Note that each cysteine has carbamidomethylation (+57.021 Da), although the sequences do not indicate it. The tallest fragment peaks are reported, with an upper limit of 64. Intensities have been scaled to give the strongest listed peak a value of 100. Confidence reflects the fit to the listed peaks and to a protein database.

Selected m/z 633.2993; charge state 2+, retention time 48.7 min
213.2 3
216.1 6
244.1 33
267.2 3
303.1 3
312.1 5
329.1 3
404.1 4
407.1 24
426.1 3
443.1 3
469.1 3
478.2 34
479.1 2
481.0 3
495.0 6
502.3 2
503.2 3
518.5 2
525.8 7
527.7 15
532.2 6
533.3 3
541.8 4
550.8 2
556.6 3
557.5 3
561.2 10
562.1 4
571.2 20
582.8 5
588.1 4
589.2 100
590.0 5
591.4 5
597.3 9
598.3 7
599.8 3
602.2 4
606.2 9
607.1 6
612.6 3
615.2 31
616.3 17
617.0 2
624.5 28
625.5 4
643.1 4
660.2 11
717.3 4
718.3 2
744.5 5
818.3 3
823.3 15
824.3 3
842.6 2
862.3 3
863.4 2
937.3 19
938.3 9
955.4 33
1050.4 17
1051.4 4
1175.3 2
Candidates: {"TNLNYQQTHF": "very strong"}
Calculated mass: 1264.5836 Da | Precursor mass error: +0.3 ppm | Source protein: Probable GTP-binding protein EngB (engB, Q8X8H0) | Residues: 2-11 | Measured neutral mass: 1264.584 Da | Order not fixed by the main ion series: H9-F10
Interpreted peaks:
303.1	y2
404.1	y3
532.2	y4
660.2	y5
823.3	y6
937.3	y7
469.1	y7++
1050.4	y8
525.8	y8++
582.8	y9++
216.1	b2
329.1	b3
443.1	b4
606.2	b5
862.3	b7
643.1	y5-NH3
312.1	b3-NH3
426.1	b4-NH3
588.1	b5-H2O
589.2	b5-NH3
717.3	b6-NH3
624.5	parent-H2O++
718.3	b6-NH3 isotope
824.3	y6 isotope
863.4	b7 isotope
938.3	y7 isotope
1051.4	y8 isotope

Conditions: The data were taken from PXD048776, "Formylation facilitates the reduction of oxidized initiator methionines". Material from Escherichia coli was analysed. The sample: method: C18 nanoLC, Orbitrap Fusion Lumos, positive mode, DDA CID. The protease here was trypsin. Fragmentation was carried out by CID. Fragment m/z values are accurate only to about 0.5.